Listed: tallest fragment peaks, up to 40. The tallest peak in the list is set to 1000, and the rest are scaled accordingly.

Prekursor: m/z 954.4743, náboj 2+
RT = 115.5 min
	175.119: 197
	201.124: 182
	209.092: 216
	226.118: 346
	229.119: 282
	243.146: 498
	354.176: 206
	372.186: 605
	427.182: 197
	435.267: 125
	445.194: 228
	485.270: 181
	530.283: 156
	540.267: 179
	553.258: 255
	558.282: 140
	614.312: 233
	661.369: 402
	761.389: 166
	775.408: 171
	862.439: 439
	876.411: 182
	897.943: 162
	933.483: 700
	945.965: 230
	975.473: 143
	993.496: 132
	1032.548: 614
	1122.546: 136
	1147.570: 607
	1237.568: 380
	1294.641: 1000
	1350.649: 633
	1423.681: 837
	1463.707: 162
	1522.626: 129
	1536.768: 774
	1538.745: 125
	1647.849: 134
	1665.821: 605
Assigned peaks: y1 (175.119); y3 (435.267); y5 (661.369); y6 (775.408); y7 (862.439); y8 (933.483); y9 (1032.548); y10 (1147.570); y11 (1294.641); y12 (1423.681); y13 (1536.768); y14 (1665.821); b2 (243.146); b3 (372.186); b4 (485.270); b5 (614.312); b6 (761.389); b7 (876.411); b8 (975.473); b2-17 (226.118); b3-18 (354.176); precursor-17^2 (945.965)
Peptide call: NKELEFDVASNPEFLR, probability 0.99
Mods: none; Molecular formula: C85H130N22O28; Share of listed intensity explained: 71%; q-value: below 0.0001; Source protein: UDP-glucose 6-dehydrogenase (nsd, O66443); Protein positions: 140-155; Stretches of unproven order: N1-K2, P12-E13, F14-L15
Probably mixed in: VEDTILDENLNVNYEK (2+), giving b2 (229.119); b4 (445.194); y4 (553.258); y8 (993.496); y9 (1122.546); y10 (1237.568); y11 (1350.649)

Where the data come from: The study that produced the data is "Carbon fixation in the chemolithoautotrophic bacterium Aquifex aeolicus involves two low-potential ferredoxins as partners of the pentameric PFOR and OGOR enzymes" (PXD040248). The sample under study is from Aquifex aeolicus. Sample conditions: strain: VF5; material: cells; medium: SME mineral medium with H2/CO2 and thiosulfate; time: late exponential phase; extract: soluble fraction. Proteins were cut into peptides with trypsin. Spectra from Q Exactive, fragmentation method HCD.